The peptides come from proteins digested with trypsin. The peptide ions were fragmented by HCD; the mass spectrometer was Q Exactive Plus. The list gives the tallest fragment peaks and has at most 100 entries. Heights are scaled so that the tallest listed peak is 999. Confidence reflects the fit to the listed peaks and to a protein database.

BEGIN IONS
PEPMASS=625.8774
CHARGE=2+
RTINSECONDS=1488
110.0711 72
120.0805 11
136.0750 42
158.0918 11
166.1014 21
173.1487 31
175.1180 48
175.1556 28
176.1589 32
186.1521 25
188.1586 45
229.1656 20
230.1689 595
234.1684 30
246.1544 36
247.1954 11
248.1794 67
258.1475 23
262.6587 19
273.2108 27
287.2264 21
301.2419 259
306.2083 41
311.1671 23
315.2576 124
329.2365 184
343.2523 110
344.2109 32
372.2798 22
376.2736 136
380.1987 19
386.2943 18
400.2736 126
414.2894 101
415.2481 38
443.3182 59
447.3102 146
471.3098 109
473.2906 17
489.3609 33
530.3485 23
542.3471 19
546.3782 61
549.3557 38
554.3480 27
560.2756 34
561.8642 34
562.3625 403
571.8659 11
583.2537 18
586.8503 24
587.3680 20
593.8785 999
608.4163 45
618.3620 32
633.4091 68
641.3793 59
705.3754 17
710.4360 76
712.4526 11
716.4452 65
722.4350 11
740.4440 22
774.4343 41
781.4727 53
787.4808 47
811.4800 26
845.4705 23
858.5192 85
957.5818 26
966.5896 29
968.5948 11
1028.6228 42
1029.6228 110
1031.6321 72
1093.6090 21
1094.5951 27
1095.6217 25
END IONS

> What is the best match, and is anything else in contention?
[+229.1629]-VAAM[+15.9949]SVAK[+229.1629]
Posterior probability: 0.99

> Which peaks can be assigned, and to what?
230.17 (whole tag), 301.24 (a1), 329.24 (b1), 372.28 (a2), 376.27 (y1), 400.27 (b2), 443.32 (a3), 447.31 (y2), 471.31 (b3), 546.38 (y3), 554.35 (b4-CH4SO), 593.88 (precursor-CH4SO++), 633.41 (y4), 641.38 (b5-CH4SO), 705.38 (b5), 716.45 (y5-CH4SO), 740.44 (b6-CH4SO), 787.48 (y6-CH4SO), 811.48 (b7-CH4SO), 858.52 (y7-CH4SO)

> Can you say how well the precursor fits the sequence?
Error -5.4 ppm vs. calculated m/z 625.8808.

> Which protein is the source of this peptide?
ATP-dependent RNA helicase DHX8 (Dhx8, A2A4P0), residues 645 to 652 (not unique: other genes encoding it, 2).

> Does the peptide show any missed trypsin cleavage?
Missed cleavages: none.